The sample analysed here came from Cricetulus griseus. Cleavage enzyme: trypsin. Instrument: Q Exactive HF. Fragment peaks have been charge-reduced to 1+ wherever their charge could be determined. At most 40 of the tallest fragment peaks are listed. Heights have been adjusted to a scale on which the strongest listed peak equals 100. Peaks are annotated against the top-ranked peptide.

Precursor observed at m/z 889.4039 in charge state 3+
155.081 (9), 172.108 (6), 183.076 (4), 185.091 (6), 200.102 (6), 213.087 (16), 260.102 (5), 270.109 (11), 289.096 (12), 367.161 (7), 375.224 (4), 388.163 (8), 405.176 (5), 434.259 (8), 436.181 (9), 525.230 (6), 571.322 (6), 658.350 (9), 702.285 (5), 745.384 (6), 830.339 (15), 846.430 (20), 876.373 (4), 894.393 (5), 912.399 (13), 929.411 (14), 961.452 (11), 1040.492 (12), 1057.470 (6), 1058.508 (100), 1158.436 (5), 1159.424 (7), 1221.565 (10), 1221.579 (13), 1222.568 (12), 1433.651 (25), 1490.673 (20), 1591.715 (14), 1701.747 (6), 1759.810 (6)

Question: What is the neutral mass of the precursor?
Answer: Mass (neutral) 2665.190 Da, computed as (m/z − 1.00728) × 3.

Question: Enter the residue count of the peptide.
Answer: Peptide length = 25 residues.

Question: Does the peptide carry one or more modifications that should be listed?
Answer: Yes, the peptide carries carbamidomethylation on C7.

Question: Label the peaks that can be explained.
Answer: 434.259 [y4], 571.322 [y5], 658.350 [y6], 745.384 [y7], 846.430 [y8], 961.452 [y9], 1058.508 [y10], 1221.579 [y11], 1433.651 [y13], 1490.673 [y14], 1591.715 [y15], 200.102 [b2], 1040.492 [y10-H2O], 1701.747 [y16-H2O], 183.076 [b2-NH3], 702.285 [b7-H2O], 830.339 [b8-H2O], 929.411 [b9-H2O], 1057.470 [b10-H2O], 172.108 [a2], 155.081 [internal-GP], 185.091 [internal-PD-CO], 213.087 [internal-PD], 270.109 [internal-GPD], 289.096 [internal-C(cam)Q], 388.163 [internal-C(cam)QV]

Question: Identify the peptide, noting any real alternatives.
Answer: QATTSAC(cam)QVQTGPDYPDTSSHSSLK, 99%

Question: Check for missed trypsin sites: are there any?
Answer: None.

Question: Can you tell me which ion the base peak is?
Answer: That peak, m/z 1058.508, is y10: the last 10 residues (PDTSSHSSLK), charge 1+.

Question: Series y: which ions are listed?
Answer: y4, y5, y6, y7, y8, y9, y10, y11, y13, y14 and y15.

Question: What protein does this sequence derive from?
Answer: ARF GTPase-activating protein GIT2 isoform X11 (Git2, A0A9J7FYN1), residues 479 to 503; the same sequence is also encoded elsewhere (other genes: 2).